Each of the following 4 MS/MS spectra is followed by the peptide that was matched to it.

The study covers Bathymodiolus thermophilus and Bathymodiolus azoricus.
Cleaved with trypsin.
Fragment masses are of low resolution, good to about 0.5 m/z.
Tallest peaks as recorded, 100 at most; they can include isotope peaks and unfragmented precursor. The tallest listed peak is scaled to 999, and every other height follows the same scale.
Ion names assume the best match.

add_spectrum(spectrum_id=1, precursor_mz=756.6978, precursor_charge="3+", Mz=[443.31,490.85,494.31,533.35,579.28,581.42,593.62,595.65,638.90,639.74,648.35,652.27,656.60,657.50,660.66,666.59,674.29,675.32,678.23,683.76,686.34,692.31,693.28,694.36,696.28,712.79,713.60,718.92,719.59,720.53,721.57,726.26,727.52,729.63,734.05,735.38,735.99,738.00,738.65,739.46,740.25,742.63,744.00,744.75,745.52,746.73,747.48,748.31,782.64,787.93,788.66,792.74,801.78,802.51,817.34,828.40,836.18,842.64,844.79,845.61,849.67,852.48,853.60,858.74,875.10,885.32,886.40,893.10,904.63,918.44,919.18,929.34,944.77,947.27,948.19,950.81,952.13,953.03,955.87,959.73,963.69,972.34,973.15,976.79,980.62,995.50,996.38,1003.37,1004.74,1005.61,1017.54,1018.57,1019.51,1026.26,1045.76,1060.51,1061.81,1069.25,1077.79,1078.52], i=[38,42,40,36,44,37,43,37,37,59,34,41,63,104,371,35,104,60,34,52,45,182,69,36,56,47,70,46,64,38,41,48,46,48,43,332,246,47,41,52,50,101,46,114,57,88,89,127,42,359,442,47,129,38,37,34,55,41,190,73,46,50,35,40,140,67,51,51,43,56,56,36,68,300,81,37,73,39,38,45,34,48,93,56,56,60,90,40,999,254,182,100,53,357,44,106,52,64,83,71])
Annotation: 801.78 y14++ | 875.10 y15++ | 947.27 y17++ | 1004.74 y18++ | 1026.26 b18++
Peptide: IM(+15.99)DGSFANQVLAQM(+15.99)HLFDAK (firm, 99%)

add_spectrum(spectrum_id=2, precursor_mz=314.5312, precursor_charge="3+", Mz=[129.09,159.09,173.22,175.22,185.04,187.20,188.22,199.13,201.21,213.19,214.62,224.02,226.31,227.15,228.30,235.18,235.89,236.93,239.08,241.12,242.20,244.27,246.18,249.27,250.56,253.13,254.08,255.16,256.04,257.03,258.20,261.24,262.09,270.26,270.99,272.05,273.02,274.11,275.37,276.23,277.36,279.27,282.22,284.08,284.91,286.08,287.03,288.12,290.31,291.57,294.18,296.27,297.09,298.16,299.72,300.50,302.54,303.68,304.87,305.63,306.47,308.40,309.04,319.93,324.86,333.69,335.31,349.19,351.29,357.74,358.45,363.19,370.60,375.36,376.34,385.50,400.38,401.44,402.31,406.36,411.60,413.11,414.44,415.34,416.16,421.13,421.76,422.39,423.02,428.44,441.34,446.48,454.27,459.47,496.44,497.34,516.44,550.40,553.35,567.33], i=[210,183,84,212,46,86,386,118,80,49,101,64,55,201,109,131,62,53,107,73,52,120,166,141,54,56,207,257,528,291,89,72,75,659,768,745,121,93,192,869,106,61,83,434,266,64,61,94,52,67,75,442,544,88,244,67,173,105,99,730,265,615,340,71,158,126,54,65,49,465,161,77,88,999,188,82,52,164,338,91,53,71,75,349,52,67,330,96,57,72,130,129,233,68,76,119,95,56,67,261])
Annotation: 175.22 y1 | 276.23 y2 | 375.36 y3 | 188.22 y3++ | 357.74 y6++ | 421.76 y7++ | 454.27 b4 | 567.33 b5 | 284.08 b5++ | 376.34 y3 13C
Peptide: VKPEIVTR (firm, 99%)

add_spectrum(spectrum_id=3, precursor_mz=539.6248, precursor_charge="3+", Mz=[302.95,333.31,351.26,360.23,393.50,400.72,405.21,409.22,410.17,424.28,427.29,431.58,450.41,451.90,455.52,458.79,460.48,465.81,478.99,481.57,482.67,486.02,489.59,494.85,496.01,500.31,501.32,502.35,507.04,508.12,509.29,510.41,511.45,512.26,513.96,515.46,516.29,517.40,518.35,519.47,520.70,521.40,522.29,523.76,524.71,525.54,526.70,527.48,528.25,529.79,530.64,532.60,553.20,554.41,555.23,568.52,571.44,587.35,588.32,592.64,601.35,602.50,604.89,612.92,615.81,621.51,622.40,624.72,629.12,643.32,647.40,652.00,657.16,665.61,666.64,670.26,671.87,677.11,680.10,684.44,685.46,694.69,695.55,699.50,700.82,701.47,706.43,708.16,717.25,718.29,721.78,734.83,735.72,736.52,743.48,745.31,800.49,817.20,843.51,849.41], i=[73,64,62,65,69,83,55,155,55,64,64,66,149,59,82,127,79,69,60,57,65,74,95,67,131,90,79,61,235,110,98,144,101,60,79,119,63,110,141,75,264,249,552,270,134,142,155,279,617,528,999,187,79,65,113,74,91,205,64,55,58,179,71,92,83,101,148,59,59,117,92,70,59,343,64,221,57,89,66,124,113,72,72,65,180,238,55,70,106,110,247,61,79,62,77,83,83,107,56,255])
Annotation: 587.35 y5 | 701.47 y6 | 800.49 y7 | 450.41 y8++ | 523.76 y9++ | 665.61 y12++ | 571.44 b6 | 718.29 b7 | 409.22 b8++ | 458.79 b9++ | 588.32 y5 13C
Peptide: SSLPSVFVVNPQTNK (good, 90%)

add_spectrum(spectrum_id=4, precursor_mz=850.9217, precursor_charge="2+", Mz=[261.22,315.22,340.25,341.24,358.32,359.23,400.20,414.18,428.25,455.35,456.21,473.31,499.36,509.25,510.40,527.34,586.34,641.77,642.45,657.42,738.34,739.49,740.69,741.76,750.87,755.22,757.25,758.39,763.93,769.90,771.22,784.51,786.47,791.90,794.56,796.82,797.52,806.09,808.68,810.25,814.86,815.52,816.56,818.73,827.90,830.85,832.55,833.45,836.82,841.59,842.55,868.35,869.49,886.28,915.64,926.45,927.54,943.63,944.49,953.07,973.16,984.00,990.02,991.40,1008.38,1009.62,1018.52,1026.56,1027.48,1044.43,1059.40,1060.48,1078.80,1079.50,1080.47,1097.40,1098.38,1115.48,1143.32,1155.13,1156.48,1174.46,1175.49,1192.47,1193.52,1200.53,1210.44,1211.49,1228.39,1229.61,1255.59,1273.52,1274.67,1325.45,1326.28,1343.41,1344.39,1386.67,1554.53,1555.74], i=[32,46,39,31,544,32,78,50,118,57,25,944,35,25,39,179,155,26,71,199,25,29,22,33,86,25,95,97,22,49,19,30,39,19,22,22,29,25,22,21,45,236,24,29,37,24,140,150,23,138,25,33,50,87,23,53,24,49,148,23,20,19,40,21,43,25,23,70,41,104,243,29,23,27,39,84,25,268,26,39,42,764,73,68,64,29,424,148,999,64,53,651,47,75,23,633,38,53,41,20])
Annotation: 261.22 y2 | 358.32 y3 | 473.31 y4 | 586.34 y5 | 657.42 y6 | 758.39 y7 | 815.52 y8 | 944.49 y9 | 1059.40 y10 | 1174.46 y11 | 1273.52 y12 | 1386.67 y13 | 750.87 y14++ | 315.22 b3 | 428.25 b4 | 527.34 b5 | 642.45 b6 | 757.25 b7 | 886.28 b8 | 1044.43 b10 | 1115.48 b11 | 1228.39 b12 | 1343.41 b13 | 340.25 y3-H2O | 797.52 y8-H2O | 1156.48 y11-H2O | 1255.59 y12-H2O | 509.25 b5-H2O | 510.40 b5-NH3 | 868.35 b8-H2O | 869.49 b8-NH3 | 1026.56 b10-H2O | 1097.40 b11-H2O | 1210.44 b12-H2O | 400.20 a4 | 499.36 a5 | 841.59 parent-H2O++ | 359.23 y3 13C | 816.56 y8 13C | 1060.48 y10 13C | 1175.49 y11 13C | 1211.49 b12-H2O 13C | 1274.67 y12 13C | 1344.39 b13 13C
Peptide: ISNIVDDEGTAIDPNK (firm, 99%)